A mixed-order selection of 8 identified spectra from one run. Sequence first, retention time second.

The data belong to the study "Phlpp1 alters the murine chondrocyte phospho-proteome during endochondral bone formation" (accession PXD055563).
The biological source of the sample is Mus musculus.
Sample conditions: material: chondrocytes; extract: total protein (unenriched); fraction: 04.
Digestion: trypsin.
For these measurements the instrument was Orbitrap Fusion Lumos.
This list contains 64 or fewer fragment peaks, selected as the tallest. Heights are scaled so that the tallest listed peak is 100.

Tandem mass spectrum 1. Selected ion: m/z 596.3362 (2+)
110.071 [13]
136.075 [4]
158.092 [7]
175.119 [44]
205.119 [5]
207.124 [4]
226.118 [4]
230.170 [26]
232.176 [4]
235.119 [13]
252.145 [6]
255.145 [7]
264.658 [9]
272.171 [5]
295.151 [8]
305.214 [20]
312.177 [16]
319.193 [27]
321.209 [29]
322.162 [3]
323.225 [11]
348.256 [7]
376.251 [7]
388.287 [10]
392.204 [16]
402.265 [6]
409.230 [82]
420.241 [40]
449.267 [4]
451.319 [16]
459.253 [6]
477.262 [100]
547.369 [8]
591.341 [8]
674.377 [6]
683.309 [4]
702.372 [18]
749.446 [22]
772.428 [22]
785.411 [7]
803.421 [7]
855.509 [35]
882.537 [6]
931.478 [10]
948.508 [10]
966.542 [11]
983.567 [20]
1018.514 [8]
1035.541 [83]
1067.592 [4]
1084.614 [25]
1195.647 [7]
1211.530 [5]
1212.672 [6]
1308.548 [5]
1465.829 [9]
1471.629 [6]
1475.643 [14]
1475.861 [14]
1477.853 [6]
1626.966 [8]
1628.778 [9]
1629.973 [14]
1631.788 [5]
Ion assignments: 175.12 is y1 +R, 272.17 is y2 +P, 772.43 is y7, 420.24 is b1 +[TMTpro]-D, 477.26 is b2 +G, 158.09 is y1-NH3, 255.15 is y2-NH3, 459.25 is b2-H2O, 449.27 is a2, 305.21 is tag ion
Candidates, best first:
  [TMTpro]-DGQTTLPR (prob. 95%)
Recorded at 40.1 min

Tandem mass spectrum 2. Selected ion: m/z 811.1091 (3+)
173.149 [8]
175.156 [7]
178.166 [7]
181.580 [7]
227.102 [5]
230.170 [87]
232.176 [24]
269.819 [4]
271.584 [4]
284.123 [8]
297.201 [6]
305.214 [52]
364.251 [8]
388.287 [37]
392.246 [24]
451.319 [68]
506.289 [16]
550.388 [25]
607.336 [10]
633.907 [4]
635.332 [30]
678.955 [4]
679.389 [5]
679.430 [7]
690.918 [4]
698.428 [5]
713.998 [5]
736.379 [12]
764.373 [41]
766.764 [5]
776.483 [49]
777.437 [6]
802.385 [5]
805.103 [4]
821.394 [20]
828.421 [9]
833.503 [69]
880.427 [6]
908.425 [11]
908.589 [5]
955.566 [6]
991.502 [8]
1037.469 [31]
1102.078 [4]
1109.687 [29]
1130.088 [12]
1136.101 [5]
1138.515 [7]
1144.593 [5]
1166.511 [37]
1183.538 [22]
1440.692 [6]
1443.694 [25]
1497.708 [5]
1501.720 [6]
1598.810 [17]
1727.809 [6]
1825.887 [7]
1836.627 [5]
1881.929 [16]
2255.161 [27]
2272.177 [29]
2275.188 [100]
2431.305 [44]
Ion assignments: 451.32 is y1 +K[TMTpro], 550.39 is y2 +V, 679.43 is y3 +E, 776.48 is y4 +P, 833.50 is y5 +G, 392.25 is b1 +[TMTpro]-S, 506.29 is b2 +N, 635.33 is b3 +E, 764.37 is b4 +E, 821.39 is b5 +G, 908.43 is b6 +S, 1037.47 is b7 +E, 1166.51 is b8 +E, 1598.81 is b9 +K[TMTpro], 828.42 is b10++ +G, 1881.93 is b12 +PE, 364.25 is a1, 607.34 is a3, 736.38 is a4, 880.43 is a6, 1138.52 is a8, 805.10 is p-H2O+++, 2431.31 is p, 227.10 is int. PE, 284.12 is int. GPE, 305.21 is tag ion
Candidates, best first:
  [TMTpro]-SNEEGSEEK[TMTpro]GPEVK[TMTpro] (prob. 99%)
Recorded at 47.5 min

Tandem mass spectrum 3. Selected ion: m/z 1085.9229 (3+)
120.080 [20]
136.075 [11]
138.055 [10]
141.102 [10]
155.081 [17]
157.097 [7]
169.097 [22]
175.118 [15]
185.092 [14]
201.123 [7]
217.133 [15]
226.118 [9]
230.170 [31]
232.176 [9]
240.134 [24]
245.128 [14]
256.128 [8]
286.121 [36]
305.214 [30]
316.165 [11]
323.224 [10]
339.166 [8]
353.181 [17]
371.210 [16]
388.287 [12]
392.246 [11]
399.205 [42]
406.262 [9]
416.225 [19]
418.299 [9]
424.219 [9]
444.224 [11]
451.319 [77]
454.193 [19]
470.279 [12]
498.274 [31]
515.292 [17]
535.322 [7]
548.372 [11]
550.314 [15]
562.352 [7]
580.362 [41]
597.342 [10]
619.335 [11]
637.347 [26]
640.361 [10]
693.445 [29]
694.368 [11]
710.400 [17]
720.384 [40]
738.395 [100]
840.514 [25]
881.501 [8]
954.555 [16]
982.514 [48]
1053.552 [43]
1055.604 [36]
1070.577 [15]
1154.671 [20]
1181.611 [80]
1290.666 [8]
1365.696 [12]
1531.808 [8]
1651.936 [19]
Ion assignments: 451.32 is y1 +K[TMTpro], 580.36 is y2 +E, 693.45 is y3 +L, 840.51 is y4 +F, 954.56 is y5 +N, 1055.60 is y6 +T, 1154.67 is y7 +V, 1651.94 is y12, 392.25 is b1 +[TMTpro]-S, 550.31 is b3 +GT, 637.35 is b4 +S, 738.40 is b5 +T, 982.51 is b7 +PF, 1053.55 is b8 +A, 1181.61 is b9 +Q, 1365.70 is b11 +PS, 562.35 is y2-H2O, 619.34 is b4-H2O, 720.38 is b5-H2O, 710.40 is a5, 141.10 is int. PA-CO, 155.08 is int. PG, 157.10 is int. PS-CO, 169.10 is int. PA, 185.09 is int. PS, 201.12 is int. VT, 217.13 is int. PF-CO, 226.12 is int. QP, 240.13 is int. PAA, 245.13 is int. PF, 256.13 is int. SPA, 286.12 is int. PGM, 316.17 is int. PFA, 353.18 is int. PSPA, 399.21 is int. PGML, 424.22 is int. PSPAA, 444.22 is int. PFAQ, 498.27 is int. PGMLV, 597.34 is int. PGMLVV, 120.08 is immonium F, 305.21 is tag ion
Candidates, best first:
  [TMTpro]-SGTSTPFAQPSPAAPGMLVVTNFLEK[TMTpro] (prob. 99%)
Recorded at 124.8 min

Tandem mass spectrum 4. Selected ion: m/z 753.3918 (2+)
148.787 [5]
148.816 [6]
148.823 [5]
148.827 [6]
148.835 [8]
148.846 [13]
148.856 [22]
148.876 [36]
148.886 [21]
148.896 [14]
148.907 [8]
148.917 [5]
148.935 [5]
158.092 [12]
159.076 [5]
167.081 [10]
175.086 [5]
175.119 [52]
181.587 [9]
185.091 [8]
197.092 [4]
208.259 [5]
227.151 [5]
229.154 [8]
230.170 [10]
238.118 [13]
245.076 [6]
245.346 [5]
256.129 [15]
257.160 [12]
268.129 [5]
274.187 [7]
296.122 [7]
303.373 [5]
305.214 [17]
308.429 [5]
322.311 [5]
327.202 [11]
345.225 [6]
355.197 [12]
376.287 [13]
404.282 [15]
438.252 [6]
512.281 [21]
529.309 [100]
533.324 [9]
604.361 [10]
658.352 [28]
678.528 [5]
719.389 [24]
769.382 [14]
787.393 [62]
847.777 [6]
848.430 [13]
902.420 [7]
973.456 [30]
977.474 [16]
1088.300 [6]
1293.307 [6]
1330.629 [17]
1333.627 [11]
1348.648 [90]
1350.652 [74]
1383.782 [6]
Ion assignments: 175.12 is y1 +R, 274.19 is y2 +V, 345.23 is y3 +A, 529.31 is y5 +PS, 658.35 is y6 +E, 787.39 is y7 +E, 902.42 is y8 +D, 973.46 is y9 +A, 404.28 is b1 +[TMTpro]-V, 533.32 is b2 +E, 604.36 is b3 +A, 719.39 is b4 +D, 848.43 is b5 +E, 977.47 is b6 +E, 158.09 is y1-NH3, 257.16 is y2-NH3, 512.28 is y5-NH3, 769.38 is y7-H2O, 376.29 is a1, 159.08 is int. SA, 167.08 is int. PS-H2O, 185.09 is int. PS, 238.12 is int. PSA-H2O, 245.08 is int. DE, 256.13 is int. PSA, 355.20 is int. PSAV, 305.21 is tag ion
Candidates, best first:
  [TMTpro]-VEADEEPSAVR (prob. 99%)
Recorded at 46.3 min

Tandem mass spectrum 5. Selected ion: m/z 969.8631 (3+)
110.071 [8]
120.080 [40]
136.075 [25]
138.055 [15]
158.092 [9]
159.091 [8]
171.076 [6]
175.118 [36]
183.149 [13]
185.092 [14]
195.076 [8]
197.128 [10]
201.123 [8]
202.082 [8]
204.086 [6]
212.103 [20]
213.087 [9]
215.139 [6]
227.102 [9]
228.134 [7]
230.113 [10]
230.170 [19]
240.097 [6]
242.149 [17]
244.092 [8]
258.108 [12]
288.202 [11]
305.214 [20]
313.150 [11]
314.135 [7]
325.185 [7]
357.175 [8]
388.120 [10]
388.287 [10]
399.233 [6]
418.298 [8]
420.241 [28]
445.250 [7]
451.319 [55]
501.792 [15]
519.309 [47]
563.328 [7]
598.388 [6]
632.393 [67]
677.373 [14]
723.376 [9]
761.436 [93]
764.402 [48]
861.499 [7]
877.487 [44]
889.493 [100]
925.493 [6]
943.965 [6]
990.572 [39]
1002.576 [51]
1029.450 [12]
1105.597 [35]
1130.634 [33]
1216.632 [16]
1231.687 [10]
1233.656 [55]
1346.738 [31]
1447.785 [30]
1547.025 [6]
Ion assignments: 175.12 is y1 +R, 288.20 is y2 +L, 563.33 is y4 +FQ, 677.37 is y5 +N, 764.40 is y6 +S, 877.49 is y7 +L, 990.57 is y8 +I, 1105.60 is y9 +D, 1233.66 is y10 +Q, 1346.74 is y11 +I, 1447.79 is y12 +T, 420.24 is b1 +[TMTpro]-D, 519.31 is b2 +V, 632.39 is b3 +I, 761.44 is b4 +E, 889.49 is b5 +Q, 1002.58 is b6 +L, 1130.63 is b7 +Q, 1231.69 is b8 +T, 158.09 is y1-NH3, 399.23 is y3-NH3, 1216.63 is y10-NH3, 861.50 is a5, 197.13 is int. TI-H2O, 201.12 is int. LS, 202.08 is int. SN, 212.10 is int. QT-H2O, 215.14 is int. TI, 230.11 is int. QT, 240.10 is int. EQ-H2O, 242.15 is int. QL, 244.09 is int. QD, 258.11 is int. EQ, 357.18 is int. IQD, 120.08 is immonium F, 305.21 is tag ion
Candidates, best first:
  [TMTpro]-DVIEQLQTTQTIQDILSNFQLR (prob. 99%)
Recorded at 132.7 min

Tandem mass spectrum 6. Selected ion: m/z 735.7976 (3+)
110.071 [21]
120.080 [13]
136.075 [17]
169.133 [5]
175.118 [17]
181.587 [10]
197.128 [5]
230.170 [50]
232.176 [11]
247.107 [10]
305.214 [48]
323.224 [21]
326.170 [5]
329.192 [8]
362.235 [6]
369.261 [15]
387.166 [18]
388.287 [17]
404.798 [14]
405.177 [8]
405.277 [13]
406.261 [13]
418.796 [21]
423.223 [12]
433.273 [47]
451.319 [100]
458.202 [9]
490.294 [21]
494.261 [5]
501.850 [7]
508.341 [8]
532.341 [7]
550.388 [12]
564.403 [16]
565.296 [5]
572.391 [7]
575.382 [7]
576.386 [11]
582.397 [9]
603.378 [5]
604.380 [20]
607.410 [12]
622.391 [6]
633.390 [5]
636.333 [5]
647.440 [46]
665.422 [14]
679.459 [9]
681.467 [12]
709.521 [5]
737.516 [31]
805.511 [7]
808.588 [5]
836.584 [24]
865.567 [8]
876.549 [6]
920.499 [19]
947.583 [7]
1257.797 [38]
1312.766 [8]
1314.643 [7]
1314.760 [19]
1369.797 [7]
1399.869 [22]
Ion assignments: 451.32 is y1 +K[TMTpro], 550.39 is y2 +V, 647.44 is y3 +P, 805.51 is y5 +AS, 876.55 is y6 +A, 947.58 is y7 +A, 1369.80 is y11, 490.29 is y12+++ +V, 737.52 is b1 +[TMTpro]-K[TMTpro], 369.26 is b1++, 836.58 is b2 +V, 418.80 is b2++, 572.39 is b5++ +PPI, 665.42 is b7++ +DA, 709.52 is a1, 808.59 is a2, 326.17 is int. PID, 423.22 is int. PPID, 494.26 is int. PPIDA, 565.30 is int. PPIDAA, 305.21 is tag ion
Candidates, best first:
  [TMTpro]-K[TMTpro]VPPIDAAASPVK[TMTpro] (prob. 99%)
Recorded at 75.2 min

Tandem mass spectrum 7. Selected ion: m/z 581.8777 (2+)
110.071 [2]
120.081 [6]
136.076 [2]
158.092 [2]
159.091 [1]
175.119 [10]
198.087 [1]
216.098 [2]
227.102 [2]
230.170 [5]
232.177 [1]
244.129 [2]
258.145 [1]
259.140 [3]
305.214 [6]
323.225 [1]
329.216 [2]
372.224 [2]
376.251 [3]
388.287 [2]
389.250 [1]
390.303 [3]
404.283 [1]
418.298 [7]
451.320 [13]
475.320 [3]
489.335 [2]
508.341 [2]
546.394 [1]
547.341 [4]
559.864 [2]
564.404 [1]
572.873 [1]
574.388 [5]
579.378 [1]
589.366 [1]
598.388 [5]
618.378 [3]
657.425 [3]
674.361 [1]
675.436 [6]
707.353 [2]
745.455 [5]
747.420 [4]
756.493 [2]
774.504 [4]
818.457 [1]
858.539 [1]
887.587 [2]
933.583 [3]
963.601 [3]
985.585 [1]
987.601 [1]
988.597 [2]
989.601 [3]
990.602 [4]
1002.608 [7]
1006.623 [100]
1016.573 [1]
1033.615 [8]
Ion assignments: 175.12 is y1 +R, 389.25 is y3 +LT, 589.37 is y5 +TV, 745.46 is y7 +GV, 418.30 is b1 +[TMTpro]-L, 475.32 is b2 +G, 574.39 is b3 +V, 675.44 is b4 +T, 774.50 is b5 +V, 887.59 is b6 +L, 158.09 is y1-NH3, 259.14 is y2-NH3, 372.22 is y3-NH3, 657.43 is b4-H2O, 756.49 is b5-H2O, 390.30 is a1, 546.39 is a3, 572.87 is p-H2O++, 258.15 is int. GVT, 305.21 is tag ion
Candidates, best first:
  [TMTpro]-LGVTVLTR (prob. 99%)
Recorded at 80.8 min

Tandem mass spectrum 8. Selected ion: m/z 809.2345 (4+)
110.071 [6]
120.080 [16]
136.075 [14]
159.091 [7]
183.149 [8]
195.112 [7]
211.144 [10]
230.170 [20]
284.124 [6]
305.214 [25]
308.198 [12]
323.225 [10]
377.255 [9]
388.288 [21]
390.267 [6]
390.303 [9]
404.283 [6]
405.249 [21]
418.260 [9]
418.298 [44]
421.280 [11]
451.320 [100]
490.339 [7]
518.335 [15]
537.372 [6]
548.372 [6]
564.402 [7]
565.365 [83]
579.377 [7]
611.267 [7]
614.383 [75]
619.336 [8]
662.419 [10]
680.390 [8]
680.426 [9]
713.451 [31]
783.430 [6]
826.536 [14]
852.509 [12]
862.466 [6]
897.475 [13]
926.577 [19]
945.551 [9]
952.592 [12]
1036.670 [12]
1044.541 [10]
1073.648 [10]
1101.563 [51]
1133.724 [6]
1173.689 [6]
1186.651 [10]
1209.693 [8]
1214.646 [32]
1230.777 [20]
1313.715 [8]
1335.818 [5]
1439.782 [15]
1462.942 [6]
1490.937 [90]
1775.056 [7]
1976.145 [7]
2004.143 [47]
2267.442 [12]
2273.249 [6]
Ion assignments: 451.32 is y1 +K[TMTpro], 614.38 is y2 +Y, 713.45 is y3 +V, 826.54 is y4 +L, 1036.67 is y6 +PL, 1133.72 is y7 +P, 1230.78 is y8 +P, 418.30 is b1 +[TMTpro]-L, 565.37 is b2 +F, 662.42 is b3 +P, 945.55 is b5 +PW, 1490.94 is b7 +IK[TMTpro], 2004.14 is b12, 390.30 is a1, 537.37 is a2, 1462.94 is a7, 1976.15 is a12, 183.15 is int. PL-CO, 195.11 is int. PP, 211.14 is int. PL, 284.12 is int. PAD, 308.20 is int. PPL, 405.25 is int. PPPL, 421.28 is int. PPLL, 518.34 is int. PPPLL, 611.27 is int. PADTEP, 926.58 is int. PPWIK[TMTpro], 120.08 is immonium F, 136.08 is immonium Y, 159.09 is immonium W, 305.21 is tag ion
Candidates, best first:
  [TMTpro]-LFPPWIK[TMTpro]PADTEPPPLLVYK[TMTpro] (prob. 99%)
Recorded at 123.0 min